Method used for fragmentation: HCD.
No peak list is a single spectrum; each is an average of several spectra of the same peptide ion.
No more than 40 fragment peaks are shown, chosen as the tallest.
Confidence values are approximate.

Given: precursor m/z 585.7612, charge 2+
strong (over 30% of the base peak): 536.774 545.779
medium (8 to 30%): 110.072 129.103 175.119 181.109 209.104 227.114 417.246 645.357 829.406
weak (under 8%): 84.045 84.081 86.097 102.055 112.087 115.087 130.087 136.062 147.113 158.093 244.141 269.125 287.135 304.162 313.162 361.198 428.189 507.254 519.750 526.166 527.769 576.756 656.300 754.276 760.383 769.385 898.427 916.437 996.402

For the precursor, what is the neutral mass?
The calculation (m/z − 1.00728) × 2 returns 1169.508 Da.

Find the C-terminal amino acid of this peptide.
Arginine, symbol R.

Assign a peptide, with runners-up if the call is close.
* SRS(+79.97)DVELER (confidence 0.99)

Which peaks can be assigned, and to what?
175.119 y1 | 304.162 y2 | 417.246 y3 | 645.357 y5 | 760.383 y6 | 244.141 b2 | 526.166 b4 | 754.276 b6 | 996.402 b8 | 158.093 y1-NH3 | 287.135 y2-NH3 | 829.406 y7-H3PO4 | 227.114 b2-NH3 | 313.162 b3-H3PO4 | 428.189 b4-H3PO4 | 656.300 b6-H3PO4 | 769.385 b7-H3PO4 | 898.427 b8-H3PO4 | 536.774 precursor-H3PO4 2+ | 576.756 precursor-H2O 2+ | 84.045 immonium E-H2O | 86.097 immonium L/I | 102.055 immonium E | 112.087 immonium R-NH3

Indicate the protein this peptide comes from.
GMP reductase (guaC, P60560), residues 25 to 33.

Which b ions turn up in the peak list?
b2, b4, b6 and b8.

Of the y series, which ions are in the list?
y1, y2, y3, y5 and y6.

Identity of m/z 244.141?
m/z 244.141: b2, the first 2 residues (SR), charge 1+.